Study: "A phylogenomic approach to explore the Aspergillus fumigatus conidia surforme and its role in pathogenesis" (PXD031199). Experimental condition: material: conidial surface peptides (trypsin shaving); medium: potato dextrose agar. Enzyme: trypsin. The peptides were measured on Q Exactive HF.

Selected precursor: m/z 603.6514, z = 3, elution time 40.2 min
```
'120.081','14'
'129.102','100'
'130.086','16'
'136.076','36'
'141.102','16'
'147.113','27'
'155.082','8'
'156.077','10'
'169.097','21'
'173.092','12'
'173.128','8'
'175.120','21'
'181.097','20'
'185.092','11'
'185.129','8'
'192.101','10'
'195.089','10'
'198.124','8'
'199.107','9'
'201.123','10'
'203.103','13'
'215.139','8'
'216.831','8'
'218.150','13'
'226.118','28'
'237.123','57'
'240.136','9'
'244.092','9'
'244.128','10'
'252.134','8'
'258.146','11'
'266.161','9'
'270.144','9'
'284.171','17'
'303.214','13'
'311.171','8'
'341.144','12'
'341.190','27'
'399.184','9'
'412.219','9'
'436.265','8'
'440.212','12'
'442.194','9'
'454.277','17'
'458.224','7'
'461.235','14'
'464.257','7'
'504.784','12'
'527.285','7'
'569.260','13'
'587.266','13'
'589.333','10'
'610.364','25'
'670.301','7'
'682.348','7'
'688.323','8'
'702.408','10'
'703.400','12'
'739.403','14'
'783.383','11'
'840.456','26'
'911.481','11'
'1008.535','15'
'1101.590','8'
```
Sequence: EAKEEITPATEGVLGHK
Confidence: 0.99
Not ruled out: none found
Mods: none | Molecular formula: C78H129N21O28 | Share of listed intensity explained: 47% | Bond coverage: 11 of 16 | Specificity: one end was not made by the enzyme
Fragment ions:
```
'120.081','14' [?]
'129.102','100' [y(1)-H2O]
'130.086','16' [y(1)-NH3]
'136.076','36' [?]
'141.102','16' [?]
'147.113','27' [y(1)]
'155.082','8' [?]
'156.077','10' [?]
'169.097','21' [?]
'173.092','12' [a(2)]
'173.128','8' [?]
'175.120','21' [?]
'181.097','20' [?]
'185.092','11' [?]
'185.129','8' [?]
'192.101','10' [?]
'195.089','10' [?]
'198.124','8' [?]
'199.107','9' [?]
'201.123','10' [?]
'203.103','13' [?]
'215.139','8' [?]
'216.831','8' [?]
'218.150','13' [?]
'226.118','28' [?]
'237.123','57' [?]
'240.136','9' [?]
'244.092','9' [?]
'244.128','10' [?]
'252.134','8' [int. TPA-H2O]
'258.146','11' [?]
'266.161','9' [y(2)-H2O]
'270.144','9' [int. TPA]
'284.171','17' [y(2)]
'303.214','13' [?]
'311.171','8' [b(3)-H2O]
'341.144','12' [?]
'341.190','27' [y(3)]
'399.184','9' [int. PATE]
'412.219','9' [y(8)-NH3 2+]
'436.265','8' [y(4)-H2O]
'440.212','12' [b(4)-H2O]
'442.194','9' [?]
'454.277','17' [y(4)]
'458.224','7' [b(4)]
'461.235','14' [?]
'464.257','7' [?]
'504.784','12' [y(10) 2+]
'527.285','7' [?]
'569.260','13' [b(5)-H2O]
'587.266','13' [b(5)]
'589.333','10' [?]
'610.364','25' [y(6)]
'670.301','7' [?]
'682.348','7' [b(6)-H2O]
'688.323','8' [?]
'702.408','10' [?]
'703.400','12' [?]
'739.403','14' [y(7)]
'783.383','11' [b(7)-H2O]
'840.456','26' [y(8)]
'911.481','11' [y(9)]
'1008.535','15' [y(10)]
'1101.590','8' [?]
```